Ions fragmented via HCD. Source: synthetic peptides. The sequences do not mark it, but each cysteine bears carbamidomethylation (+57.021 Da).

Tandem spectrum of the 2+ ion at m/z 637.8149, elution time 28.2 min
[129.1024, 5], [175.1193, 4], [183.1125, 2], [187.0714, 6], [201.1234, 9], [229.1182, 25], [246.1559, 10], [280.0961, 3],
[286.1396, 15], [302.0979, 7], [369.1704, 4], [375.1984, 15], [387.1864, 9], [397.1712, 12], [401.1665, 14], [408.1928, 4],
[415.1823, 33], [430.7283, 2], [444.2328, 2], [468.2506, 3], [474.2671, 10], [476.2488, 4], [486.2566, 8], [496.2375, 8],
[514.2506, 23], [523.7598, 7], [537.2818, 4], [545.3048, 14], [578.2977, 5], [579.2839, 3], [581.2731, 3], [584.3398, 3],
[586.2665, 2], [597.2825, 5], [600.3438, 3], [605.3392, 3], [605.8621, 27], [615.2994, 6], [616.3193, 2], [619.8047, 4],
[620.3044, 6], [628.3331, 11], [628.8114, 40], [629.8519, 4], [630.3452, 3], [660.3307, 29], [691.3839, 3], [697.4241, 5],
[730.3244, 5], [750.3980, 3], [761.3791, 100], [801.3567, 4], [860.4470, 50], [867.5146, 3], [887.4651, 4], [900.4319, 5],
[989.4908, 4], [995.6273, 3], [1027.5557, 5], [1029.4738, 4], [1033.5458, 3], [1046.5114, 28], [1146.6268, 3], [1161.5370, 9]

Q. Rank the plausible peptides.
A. LDGEVTDAVEAR
Estimated probability: 99%

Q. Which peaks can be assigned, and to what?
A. y1 (175.1193); y2 (246.1559); y3 (375.1984); y4 (474.2671); y5 (545.3048); y6 (660.3307); y7 (761.3791); y8 (860.4470); y8(2+) (430.7283); y9 (989.4908); y10 (1046.5114); y10(2+) (523.7598); y11 (1161.5370); y11(2+) (581.2731); b2 (229.1182); b3 (286.1396); b4 (415.1823); b5 (514.2506); b6 (615.2994); b7 (730.3244); b8 (801.3567); b9 (900.4319); b10 (1029.4738); b4-H2O (397.1712); b5-H2O (496.2375); b6-H2O (597.2825); a2 (201.1234); a4 (387.1864); a5 (486.2566); precursor-H2O(2+) (628.8114); internal GE (187.0714); internal DGE (302.0979); internal DGEV (401.1665)

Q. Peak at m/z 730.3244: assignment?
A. The ion b7 accounts for m/z 730.3244: the first 7 residues (LDGEVTD), charge 1+.